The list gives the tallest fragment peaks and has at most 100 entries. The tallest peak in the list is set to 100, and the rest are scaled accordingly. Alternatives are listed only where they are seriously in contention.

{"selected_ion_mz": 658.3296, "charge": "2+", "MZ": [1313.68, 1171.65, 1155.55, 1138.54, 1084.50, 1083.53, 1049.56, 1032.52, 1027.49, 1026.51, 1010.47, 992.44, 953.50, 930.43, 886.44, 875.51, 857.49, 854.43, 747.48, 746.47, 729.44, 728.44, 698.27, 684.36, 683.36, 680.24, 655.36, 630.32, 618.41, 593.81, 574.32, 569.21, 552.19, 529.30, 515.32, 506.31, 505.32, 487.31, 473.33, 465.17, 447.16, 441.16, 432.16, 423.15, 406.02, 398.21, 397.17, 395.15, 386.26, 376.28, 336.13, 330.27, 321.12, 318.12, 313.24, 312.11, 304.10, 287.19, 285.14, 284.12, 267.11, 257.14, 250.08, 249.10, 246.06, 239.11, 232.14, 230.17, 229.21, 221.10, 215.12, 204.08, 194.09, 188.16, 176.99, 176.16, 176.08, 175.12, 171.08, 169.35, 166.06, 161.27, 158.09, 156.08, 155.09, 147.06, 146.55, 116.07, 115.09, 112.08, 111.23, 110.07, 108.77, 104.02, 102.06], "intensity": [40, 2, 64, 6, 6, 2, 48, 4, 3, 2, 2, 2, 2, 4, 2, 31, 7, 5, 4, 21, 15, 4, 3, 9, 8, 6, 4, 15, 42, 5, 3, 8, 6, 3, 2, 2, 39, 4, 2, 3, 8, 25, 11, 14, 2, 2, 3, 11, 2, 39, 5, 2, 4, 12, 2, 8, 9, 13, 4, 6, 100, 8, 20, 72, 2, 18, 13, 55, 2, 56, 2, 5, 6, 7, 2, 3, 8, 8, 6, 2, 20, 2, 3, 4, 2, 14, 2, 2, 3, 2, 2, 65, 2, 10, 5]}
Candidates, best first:
1. EHC(pam)EQLEK(tmt) | high
Mass error: +0.4 ppm
Backbone bonds with an ion: 7 of 7
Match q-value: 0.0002
Protein: Cytochrome b-c1 complex subunit 6, mitochondrial (Uqcrh, P99028)
Position in protein: 33-40
Species: Mus musculus
Precursor neutral mass: 1314.645 Da
Fragment annotation: 376.28 is y1, 505.32 is y2, 618.41 is y3, 746.47 is y4, 875.51 is y5, 1049.56 is y6, 593.81 is y7++, 267.11 is b2, 441.16 is b3, 487.31 is y2-H2O, 729.44 is y4-NH3, 857.49 is y5-H2O, 1032.52 is y6-NH3, 249.10 is b2-H2O, 423.15 is b3-H2O, 552.19 is b4-H2O, 680.24 is b5-H2O, 397.17 is b6-H2O++, 102.06 is a1, 239.11 is a2, 284.12 is internal HC(pam)-CO, 304.10 is internal C(pam)E, 312.11 is internal HC(pam), 432.16 is internal C(pam)EQ, 110.07 is immonium H, 230.17 is tag ion

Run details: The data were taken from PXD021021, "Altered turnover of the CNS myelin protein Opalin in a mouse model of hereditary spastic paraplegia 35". The sample analysed here came from Mus musculus. The proteins were cleaved with trypsin. Instrument: LTQ Orbitrap Velos. Note that fragments of known charge are reported as if singly charged.